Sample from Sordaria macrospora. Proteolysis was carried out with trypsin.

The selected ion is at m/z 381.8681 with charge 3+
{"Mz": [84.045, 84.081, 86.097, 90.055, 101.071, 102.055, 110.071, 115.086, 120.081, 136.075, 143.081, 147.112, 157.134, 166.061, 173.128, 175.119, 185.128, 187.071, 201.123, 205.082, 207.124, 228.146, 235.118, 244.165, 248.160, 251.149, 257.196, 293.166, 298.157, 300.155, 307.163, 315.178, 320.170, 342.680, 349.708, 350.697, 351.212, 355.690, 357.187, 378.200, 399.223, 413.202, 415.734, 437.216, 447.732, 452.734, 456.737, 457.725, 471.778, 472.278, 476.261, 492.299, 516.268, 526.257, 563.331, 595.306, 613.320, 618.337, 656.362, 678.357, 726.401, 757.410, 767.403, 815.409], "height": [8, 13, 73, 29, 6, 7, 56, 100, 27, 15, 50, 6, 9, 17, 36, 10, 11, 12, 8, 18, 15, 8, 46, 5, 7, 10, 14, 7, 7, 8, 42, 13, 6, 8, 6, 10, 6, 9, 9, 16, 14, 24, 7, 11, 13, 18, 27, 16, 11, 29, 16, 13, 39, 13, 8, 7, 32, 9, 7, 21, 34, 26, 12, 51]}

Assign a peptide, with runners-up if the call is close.
  AAPHGAIHLADA | almost certain, 99%

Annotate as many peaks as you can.
90.06 (y1), 205.08 (y2), 526.26 (y5), 355.69 (y7²⁺), 767.40 (y8), 452.73 (y9²⁺), 143.08 (b2), 618.34 (b7), 378.20 (b8²⁺), 187.07 (y2-H2O), 115.09 (a2), 300.16 (int. LAD), 437.22 (int. HLAD), 476.26 (int. PHGAI), 613.32 (int. PHGAIH), 86.10 (imm(L/I)), 110.07 (imm(H))

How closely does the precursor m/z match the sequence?
Calc. m/z 381.8684, error -0.7 ppm.

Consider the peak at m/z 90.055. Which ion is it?
At m/z 90.055: y1, corresponding to the last residue (A), charge 1+.

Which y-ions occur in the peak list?
y1, y2, y5, y7, y8 and y9.